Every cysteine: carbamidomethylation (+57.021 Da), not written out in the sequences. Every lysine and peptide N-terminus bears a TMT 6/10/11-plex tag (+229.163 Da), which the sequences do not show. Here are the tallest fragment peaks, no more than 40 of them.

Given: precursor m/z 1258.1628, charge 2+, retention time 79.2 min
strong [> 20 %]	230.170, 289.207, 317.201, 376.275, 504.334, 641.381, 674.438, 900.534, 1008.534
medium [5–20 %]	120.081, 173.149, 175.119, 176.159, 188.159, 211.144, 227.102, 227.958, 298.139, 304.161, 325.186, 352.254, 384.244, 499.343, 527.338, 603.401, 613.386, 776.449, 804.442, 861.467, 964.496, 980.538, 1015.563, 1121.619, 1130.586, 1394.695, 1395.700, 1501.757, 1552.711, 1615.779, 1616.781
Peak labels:
376.275  y_1 +K
504.334  y_2 +Q
603.401  y_3 +V
674.438  y_4 +A
900.534  y_6 +PE
1015.563  y_7 +D
1130.586  y_8 +D
1394.695  y_10 +TY
317.201  b_1 +S
527.338  b_3 +PL
641.381  b_4 +N
804.442  b_5 +Y
861.467  b_6 +G
1008.534  b_7 +F
1121.619  b_8 +I
1615.779  b_12
289.207  a_1
499.343  a_3
613.386  a_4
776.449  a_5
980.538  a_7
211.144  int. PL
227.102  int. PE
298.139  int. PEA
325.186  int. PLN
120.081  imm F
230.170  whole tag
1395.700  y_10+i
Proposed sequence: SPLNYGFITYDDPEAVQK (very strong)
Modified residues: only the fixed ones
Chemical formula: C110[13C]8H177N23[15N]2O35
Bonds covered: 14 of 17
Measured neutral mass: 2514.311 Da

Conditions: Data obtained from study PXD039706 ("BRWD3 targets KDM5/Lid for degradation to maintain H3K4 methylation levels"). Species sampled: Drosophila melanogaster. Enzymatic digestion was performed using trypsin. For these measurements the instrument was Orbitrap Fusion and fragmentation was done by HCD.